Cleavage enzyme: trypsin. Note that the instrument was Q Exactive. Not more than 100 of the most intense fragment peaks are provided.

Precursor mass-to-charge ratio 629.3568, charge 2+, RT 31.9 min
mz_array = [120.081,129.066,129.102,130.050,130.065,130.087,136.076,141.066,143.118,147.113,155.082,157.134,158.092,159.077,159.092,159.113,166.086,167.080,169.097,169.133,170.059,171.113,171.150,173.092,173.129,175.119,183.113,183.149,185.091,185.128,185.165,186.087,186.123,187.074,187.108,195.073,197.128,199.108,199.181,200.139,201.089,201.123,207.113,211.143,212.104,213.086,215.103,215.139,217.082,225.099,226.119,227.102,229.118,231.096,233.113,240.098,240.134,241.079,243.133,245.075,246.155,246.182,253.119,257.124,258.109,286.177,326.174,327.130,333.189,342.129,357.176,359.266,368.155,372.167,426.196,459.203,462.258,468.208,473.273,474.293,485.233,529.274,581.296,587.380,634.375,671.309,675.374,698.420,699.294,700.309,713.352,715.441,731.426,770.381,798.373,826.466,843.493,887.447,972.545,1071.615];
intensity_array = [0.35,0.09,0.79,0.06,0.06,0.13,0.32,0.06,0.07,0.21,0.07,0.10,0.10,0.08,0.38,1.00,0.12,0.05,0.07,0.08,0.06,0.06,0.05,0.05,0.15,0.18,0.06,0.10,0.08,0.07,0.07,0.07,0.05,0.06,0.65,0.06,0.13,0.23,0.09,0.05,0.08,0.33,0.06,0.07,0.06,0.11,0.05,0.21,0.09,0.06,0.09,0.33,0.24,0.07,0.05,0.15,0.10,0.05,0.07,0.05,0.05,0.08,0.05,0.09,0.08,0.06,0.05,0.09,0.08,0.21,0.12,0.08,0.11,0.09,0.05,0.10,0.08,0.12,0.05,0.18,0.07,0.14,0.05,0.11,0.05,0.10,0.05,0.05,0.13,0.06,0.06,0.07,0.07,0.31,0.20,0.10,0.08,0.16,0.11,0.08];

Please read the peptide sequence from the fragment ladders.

At charge 2+, a precursor m/z of 629.3568 gives a neutral mass of 1256.699 Da.

y-ion ladder, read starting at the C-terminus, from H2O plus a proton (19.018):
y1 147.113: +128.095 = K
y2 246.182: +99.069 = V
y3 359.266: +113.084 = L/I
y4 474.293: +115.027 = D
y5 587.380: +113.087 = L/I
y6 715.441: +128.061 = Q
y7 843.493: +128.052 = Q
y8 972.545: +129.052 = E
y9 1071.615: +99.070 = V
Beyond the last y ion, up to the whole peptide (MH+): 186.09 = a gap that may be W, or S + V (this step gives no order)

Stepping through the b ions from the N-terminus, beginning from a proton (1.007):
b2 187.108: +186.101 = a gap that may be S + V (this step gives no order)
b3 286.177: +99.069 = V

Putting the steps together: {186.101}VEQQLDLVK. This is not a full sequence. Any L could be I.

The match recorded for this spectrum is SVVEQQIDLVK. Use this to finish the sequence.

Gap 186.101 -> SV (186.100)
Peptide mass: 1256.698 Da (calculated).

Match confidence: secure, 99%
Fragment assignments: 147.11 [y1 +K]; 246.18 [y2 +V]; 359.27 [y3 +L]; 474.29 [y4 +D]; 587.38 [y5 +I]; 715.44 [y6 +Q]; 843.49 [y7 +Q]; 972.55 [y8 +E]; 1071.62 [y9 +V]; 187.11 [b2 +SV]; 286.18 [b3 +V]; 129.10 [y1-H2O]; 130.09 [y1-NH3]; 698.42 [y6-NH3]; 826.47 [y7-NH3]; 169.10 [b2-H2O]; 159.11 [a2]; 357.18 [internal VEQ]; 485.23 [internal VEQQ]